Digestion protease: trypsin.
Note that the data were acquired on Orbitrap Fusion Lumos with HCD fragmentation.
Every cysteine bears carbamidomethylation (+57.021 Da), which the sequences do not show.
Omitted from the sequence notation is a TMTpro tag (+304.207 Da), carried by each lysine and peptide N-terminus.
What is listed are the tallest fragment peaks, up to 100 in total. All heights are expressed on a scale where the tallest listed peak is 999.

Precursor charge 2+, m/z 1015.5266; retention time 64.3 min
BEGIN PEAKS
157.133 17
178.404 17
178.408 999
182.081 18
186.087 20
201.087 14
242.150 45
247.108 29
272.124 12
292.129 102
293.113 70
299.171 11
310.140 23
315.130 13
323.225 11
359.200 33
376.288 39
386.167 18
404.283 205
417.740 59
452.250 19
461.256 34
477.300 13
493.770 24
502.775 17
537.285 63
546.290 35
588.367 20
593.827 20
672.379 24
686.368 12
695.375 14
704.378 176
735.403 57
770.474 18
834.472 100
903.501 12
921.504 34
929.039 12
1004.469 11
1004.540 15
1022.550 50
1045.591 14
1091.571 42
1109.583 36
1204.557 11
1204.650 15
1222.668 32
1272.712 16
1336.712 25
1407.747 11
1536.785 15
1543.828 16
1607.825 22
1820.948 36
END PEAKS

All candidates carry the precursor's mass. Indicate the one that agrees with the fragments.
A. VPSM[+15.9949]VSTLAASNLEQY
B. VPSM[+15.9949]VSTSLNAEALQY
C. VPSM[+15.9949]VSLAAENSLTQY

B
Matched b and y ions by option: 8 for A, 14 for B and 7 for C.

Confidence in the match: 0.99
Peak assignments:
y1 182.081
int. AEA 272.124
y2-H2O 292.129
y2-NH3 293.113
int. LNA 299.171
y2 310.140
int. NAE 315.130
a1 376.288
int. NAEA 386.167
b1 404.283
b3 588.367
b4 735.403
b5-CH4SO 770.474
b5 834.472
b6-H2O 903.501
b6 921.504
b7-H2O 1004.540
b7 1022.550
b8-CH4SO 1045.591
b8-H2O 1091.571
b8 1109.583
b9-H2O 1204.650
b9 1222.668
b10-CH4SO 1272.712
b10 1336.712
b11 1407.747
b12 1536.785
b13-CH4SO 1543.828
b13 1607.825